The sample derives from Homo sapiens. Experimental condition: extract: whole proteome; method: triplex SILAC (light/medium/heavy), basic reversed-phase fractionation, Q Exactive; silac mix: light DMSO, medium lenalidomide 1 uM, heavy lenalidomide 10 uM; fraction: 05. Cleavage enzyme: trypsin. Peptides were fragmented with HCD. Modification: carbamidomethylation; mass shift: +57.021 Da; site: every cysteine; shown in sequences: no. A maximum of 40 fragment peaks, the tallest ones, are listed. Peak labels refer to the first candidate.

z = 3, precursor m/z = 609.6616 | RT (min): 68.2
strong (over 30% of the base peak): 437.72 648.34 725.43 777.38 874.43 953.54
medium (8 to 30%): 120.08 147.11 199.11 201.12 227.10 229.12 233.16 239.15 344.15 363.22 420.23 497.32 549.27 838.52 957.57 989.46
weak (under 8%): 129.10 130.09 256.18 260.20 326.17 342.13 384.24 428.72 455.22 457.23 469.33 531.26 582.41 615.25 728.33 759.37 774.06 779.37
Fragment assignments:
147.11	y_1
260.20	y_2
420.23	y_3
549.27	y_4
648.34	y_5
777.38	y_6
874.43	y_7
437.72	y_7²⁺
989.46	y_8
256.18	b_2
384.24	b_3
497.32	b_4
725.43	b_6
363.22	b_6²⁺
838.52	b_7
953.54	b_8
129.10	y_1-H2O
130.09	y_1-NH3
531.26	y_4-H2O
759.37	y_6-H2O
428.72	y_7-H2O²⁺
239.15	b_2-NH3
120.08	b_2-NH3²⁺
469.33	a_4
199.11	PE-CO internal
201.12	LD-CO internal
227.10	PE internal
229.12	LD internal
326.17	LDP internal
342.13	DPE internal
344.15	DLD internal
455.22	LDPE internal
457.23	LDLD internal
615.25	PEVEC internal
728.33	PEVECL internal
Peptide call: VRQLLDLDPEVECLK (prob. 99%)
Chemical formula: C79H135N21O26S | Bond coverage: 12 of 14 | Organism: Homo sapiens | Residues the ladder does not order: V1-R2, L5-D6